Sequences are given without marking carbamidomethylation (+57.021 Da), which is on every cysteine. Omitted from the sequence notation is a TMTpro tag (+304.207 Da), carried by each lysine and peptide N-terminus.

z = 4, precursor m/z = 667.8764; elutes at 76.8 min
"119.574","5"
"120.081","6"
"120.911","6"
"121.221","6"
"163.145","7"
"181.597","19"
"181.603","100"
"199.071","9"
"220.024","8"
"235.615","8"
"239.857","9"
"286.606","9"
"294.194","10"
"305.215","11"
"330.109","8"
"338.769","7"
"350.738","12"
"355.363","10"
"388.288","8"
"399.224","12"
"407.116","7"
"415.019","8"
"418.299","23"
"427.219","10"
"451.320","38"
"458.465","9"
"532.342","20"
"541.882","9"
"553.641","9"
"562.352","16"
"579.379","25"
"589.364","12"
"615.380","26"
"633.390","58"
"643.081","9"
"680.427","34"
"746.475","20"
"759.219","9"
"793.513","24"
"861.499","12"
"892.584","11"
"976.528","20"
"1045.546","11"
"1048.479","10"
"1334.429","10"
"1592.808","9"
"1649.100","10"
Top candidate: LGGTIDDCELVEGLVLTQK [high]
Theoretical neutral mass: 2667.4650 Da
Precursor error: +4.3 ppm
Explained intensity: 48%
Bond coverage: 11 of 18
From protein: T-complex protein 1 subunit delta (Cct4, P80315)
Residues: 214-232
Organism: Mus musculus
Precursor neutral mass: 2667.476 Da
Assigned peaks: 451.320 y1, 579.379 y2, 680.427 y3, 793.513 y4, 892.584 y5, 418.299 b1, 532.342 b3, 633.390 b4, 746.475 b5, 861.499 b6, 976.528 b7, 562.352 y2-NH3, 615.380 b4-H2O, 399.224 int. LVEG, 305.215 whole tag

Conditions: This sample is of Mus musculus origin. Conditions of this sample: multiplex: pooled TMTpro-16plex channels of mixed experimental conditions. Protease: trypsin. Fragmentation: HCD; instrument: Orbitrap Eclipse.